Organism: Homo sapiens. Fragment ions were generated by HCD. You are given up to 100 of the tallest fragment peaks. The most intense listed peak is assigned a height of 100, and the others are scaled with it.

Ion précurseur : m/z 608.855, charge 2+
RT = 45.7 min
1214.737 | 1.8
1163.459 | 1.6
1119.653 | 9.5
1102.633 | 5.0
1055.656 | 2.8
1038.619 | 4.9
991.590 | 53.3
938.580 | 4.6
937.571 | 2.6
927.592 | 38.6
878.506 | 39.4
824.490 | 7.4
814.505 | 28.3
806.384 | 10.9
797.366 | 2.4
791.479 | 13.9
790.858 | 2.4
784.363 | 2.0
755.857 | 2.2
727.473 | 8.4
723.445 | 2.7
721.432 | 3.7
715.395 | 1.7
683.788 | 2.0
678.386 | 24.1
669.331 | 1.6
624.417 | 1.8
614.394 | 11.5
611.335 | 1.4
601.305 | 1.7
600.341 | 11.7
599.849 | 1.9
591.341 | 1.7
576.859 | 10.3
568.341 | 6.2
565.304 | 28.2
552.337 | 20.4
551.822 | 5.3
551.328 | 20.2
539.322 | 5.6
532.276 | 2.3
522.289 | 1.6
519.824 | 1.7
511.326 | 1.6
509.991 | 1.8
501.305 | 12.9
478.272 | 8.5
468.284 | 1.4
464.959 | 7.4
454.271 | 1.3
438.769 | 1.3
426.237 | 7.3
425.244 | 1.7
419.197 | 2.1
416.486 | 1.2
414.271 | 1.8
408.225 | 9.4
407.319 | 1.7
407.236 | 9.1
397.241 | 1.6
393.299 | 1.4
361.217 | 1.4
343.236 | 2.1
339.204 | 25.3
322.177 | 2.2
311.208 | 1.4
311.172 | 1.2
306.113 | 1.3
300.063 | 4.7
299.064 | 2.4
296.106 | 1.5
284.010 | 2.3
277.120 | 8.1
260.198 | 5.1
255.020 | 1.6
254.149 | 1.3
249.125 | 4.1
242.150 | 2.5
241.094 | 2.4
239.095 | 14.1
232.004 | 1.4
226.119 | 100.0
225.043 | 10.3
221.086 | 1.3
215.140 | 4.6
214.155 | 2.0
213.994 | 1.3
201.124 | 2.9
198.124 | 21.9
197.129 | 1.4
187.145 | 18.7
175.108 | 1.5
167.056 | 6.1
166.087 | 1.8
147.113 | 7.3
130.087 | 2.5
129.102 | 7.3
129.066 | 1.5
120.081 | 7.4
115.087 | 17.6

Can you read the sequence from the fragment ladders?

The precursor at m/z 608.855, charge 2+, has a neutral mass of 1215.695 Da.

In the y series, reading runs from the C-terminus and begins at water plus a proton (19.018):
y1 147.113: +128.095 = K
y2 260.198: +113.085 = L/I
y3 407.236: +147.038 = M(+15.99)
y4 478.272: +71.036 = A
y5 565.304: +87.032 = S
y6 678.386: +113.082 = L/I
y7 791.479: +113.093 = L/I
y8 878.506: +87.027 = S
y9 991.590: +113.084 = L/I
y10 1119.653: +128.063 = Q
Last y ion to whole peptide (MH+): 97.05 = P

b ions read from the N-terminal end; the starting point is a proton (1.007):
b2 226.119: +225.112 = perhaps P + Q (order unknown)
b3 339.204: +113.085 = L/I
b4 426.237: +87.033 = S
b5 539.322: +113.085 = L/I

The peptide in the match is PQLSLISAM(+15.99)IK, at 1215.690 Da by calculation. The masses do not tell L from I, so that choice is not read from the ladders.

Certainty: firm, 99%
Identified fragments: 226.119 -> b2+; 991.590 -> y9+; 878.506 -> y8+; 927.592 -> y9-CH4SO+; 814.505 -> y8-CH4SO+; 565.304 -> y5+; 339.204 -> b3+; 678.386 -> y6+; 198.124 -> a2+; 551.328 -> y10-H2O++; 791.479 -> y7+; 501.305 -> y5-CH4SO+; 600.341 -> precursor-NH3++; 614.394 -> y6-CH4SO+; 576.859 -> precursor-CH4SO++; 1119.653 -> y10+; 408.225 -> b4-H2O+; 407.236 -> y3+; 478.272 -> y4+; 727.473 -> y7-CH4SO+; 426.237 -> b4+; 129.102 -> y1-H2O+; 147.113 -> y1+; 539.322 -> b5+; 260.198 -> y2+; 1102.633 -> y10-NH3+; 721.432 -> b7-H2O+; 201.124 -> int LS; 1055.656 -> y10-CH4SO+; 242.150 -> int QL; 130.087 -> y1-NH3+; 322.177 -> b3-NH3+; 419.197 -> int ISAM(+15.99); 343.236 -> y3-CH4SO+; 214.155 -> int QL-CO; 599.849 -> precursor-H2O++; 414.271 -> y4-CH4SO+; 522.289 -> b5-NH3+; 511.326 -> a5+; 311.208 -> a3+; 306.113 -> int SAM(+15.99)